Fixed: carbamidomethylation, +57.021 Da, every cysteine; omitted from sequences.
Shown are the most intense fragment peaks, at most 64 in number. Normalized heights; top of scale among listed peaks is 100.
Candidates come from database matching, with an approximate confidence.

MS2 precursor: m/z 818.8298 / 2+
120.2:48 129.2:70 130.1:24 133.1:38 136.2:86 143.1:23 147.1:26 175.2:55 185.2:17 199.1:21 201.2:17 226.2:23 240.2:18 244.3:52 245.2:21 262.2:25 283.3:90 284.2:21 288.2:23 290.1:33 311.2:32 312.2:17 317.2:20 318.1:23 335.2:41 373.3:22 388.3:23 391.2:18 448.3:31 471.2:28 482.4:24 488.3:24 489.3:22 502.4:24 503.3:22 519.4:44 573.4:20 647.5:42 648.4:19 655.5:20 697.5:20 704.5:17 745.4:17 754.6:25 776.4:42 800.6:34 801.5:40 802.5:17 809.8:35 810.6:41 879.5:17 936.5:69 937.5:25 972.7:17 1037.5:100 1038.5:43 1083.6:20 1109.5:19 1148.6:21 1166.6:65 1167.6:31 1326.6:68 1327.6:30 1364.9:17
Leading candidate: YFCETCEQAICR
Conf.: almost certain
Modified residues: only the fixed ones | Formula: C67H101N19O23S3 | Theoretical neutral mass: 1635.6480 Da | Mass error: -1.8 ppm | Explained intensity: 49% | Taxon: Exaiptasia diaphana | Neutral mass: 1635.645 Da | Order not fixed by the main ion series: Y1-F2
Identified fragments: y(1) 175.2, y(2) 335.2, y(3) 448.3, y(4) 519.4, y(5) 647.5, y(6) 776.4, y(7) 936.5, y(8) 1037.5, y(9) 1166.6, y(10) 1326.6, b(2) 311.2, b(3) 471.2, y(2)-H2O 317.2, y(2)-NH3 318.1, y(4)-NH3 502.4, y(9)-H2O 1148.6, a(2) 283.3, prec-H2O²⁺ 809.8, F immonium 120.2, y(5) isotope 648.4, y(7) isotope 937.5, y(8) isotope 1038.5, y(9) isotope 1167.6, y(10) isotope 1327.6

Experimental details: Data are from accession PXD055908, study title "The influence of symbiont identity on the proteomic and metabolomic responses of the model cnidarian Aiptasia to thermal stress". Biological source: Exaiptasia diaphana. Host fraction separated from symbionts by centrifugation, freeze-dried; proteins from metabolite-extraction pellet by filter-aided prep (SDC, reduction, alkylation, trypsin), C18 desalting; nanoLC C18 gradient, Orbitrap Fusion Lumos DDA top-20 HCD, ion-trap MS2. The sample: material: host tissue fraction (symbionts removed). The digesting enzyme was trypsin. Instrument used: Orbitrap Fusion Lumos. Fragmentation used: HCD. Fragments were measured at unit resolution, so match them within 0.5 m/z.